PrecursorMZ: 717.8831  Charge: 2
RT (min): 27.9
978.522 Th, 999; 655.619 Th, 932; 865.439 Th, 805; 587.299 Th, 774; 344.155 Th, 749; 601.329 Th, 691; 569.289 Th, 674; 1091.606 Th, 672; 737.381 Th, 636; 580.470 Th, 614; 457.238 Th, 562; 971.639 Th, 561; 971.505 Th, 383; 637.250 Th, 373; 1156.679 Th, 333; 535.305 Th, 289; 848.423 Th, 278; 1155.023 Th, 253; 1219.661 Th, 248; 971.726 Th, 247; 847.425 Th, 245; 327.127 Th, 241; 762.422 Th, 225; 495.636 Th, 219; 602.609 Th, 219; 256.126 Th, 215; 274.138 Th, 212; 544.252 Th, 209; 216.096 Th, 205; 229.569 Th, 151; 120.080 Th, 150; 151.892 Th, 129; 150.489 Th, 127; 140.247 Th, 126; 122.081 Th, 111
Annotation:
m/z 535.305: y5
m/z 737.381: y7 +AM
m/z 865.439: y8 +Q
m/z 978.522: y9 +I
m/z 1091.606: y10 +L
m/z 1219.661: y11 +Q
m/z 216.096: b2 +TN
m/z 344.155: b3 +Q
m/z 457.238: b4 +L
m/z 847.425: y8-18
m/z 601.329: y11-18^2
m/z 327.127: b3-17
ID: TNQLIQAMSLSTK
Est. probability: 99%
Modifications: none
Chemical formula: C60H107N17O21S
Theoretical neutral mass: 1433.7548 Da
Precursor error: -2.2 ppm
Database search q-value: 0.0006
Organism: Spironucleus salmonicida
Order taken from the database: T1-N2, A7-M8, S9-K13

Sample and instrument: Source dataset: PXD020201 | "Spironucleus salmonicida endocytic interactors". Derived from Spironucleus salmonicida. Recorded for this sample: extract: native anti-HA co-immunoprecipitation eluate. Digestion of the proteins employed trypsin. Spectrometer: Orbitrap Fusion Lumos.